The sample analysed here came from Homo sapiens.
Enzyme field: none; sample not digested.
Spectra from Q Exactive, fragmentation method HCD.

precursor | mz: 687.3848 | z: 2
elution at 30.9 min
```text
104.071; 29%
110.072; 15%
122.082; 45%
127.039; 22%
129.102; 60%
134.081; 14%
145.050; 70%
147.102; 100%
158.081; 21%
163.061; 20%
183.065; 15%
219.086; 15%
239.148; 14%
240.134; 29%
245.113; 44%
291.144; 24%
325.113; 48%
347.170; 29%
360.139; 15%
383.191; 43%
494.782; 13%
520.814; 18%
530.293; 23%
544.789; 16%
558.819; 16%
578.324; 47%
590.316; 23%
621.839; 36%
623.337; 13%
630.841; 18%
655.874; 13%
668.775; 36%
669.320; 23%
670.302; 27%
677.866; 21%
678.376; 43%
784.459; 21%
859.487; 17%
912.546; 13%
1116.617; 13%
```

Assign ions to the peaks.
y5 at 590.316; y8 +GIV at 859.487; y10 +KE at 1116.617; y10++ at 558.819; y11++ +E at 623.337; b7 at 784.459; b8 +K at 912.546; b9++ +Q at 520.814; b10++ +D at 578.324; b11++ +S at 621.839; b2-H2O at 240.134; prec-H2O++ at 678.376

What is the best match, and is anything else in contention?
KEKEGIVKQDSL (confident)

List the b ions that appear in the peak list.
b7, b8, b9, b10 and b11.

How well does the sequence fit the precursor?
m/z calculated: 687.3854. Resulting error: -0.8 ppm.

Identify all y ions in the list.
y5, y8, y10 and y11.

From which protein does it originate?
FACT complex subunit SPT16 (SUPT16H, Q9Y5B9), residues 640 to 651.